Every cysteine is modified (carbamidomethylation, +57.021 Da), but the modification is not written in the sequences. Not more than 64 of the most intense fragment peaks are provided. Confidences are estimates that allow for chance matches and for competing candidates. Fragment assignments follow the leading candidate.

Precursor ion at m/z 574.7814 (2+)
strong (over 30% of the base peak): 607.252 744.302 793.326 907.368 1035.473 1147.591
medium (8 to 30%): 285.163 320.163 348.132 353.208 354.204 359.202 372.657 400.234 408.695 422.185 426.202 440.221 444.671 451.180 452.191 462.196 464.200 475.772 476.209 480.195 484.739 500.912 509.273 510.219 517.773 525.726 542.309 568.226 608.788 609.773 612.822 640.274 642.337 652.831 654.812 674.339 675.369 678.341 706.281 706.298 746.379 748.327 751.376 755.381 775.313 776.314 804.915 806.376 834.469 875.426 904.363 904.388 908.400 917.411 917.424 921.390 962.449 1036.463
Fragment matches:
y6²⁺: 372.66
y4: 476.21
b4: 542.31
y5: 607.25
y6: 744.30
y7: 907.37
b7: 917.42
y8: 1035.47
Best match: IKYHMEDGR
How sure: almost certain, 99%
Other candidates: -
Mods: none; Calculated monoisotopic mass: 1147.5444 Da; Observed mass: 1147.548 Da; Residues the ladder does not order: E6-D7, G8-R9

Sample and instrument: The biological source of the sample is Chryseobacterium nematophagum. Conditions of this sample: material: culture supernatant (secreted proteins); genotype: wild type; time: overnight culture; extract: TCA precipitation. Digestion of the proteins employed trypsin. Acquisition was done on timsTOF HT.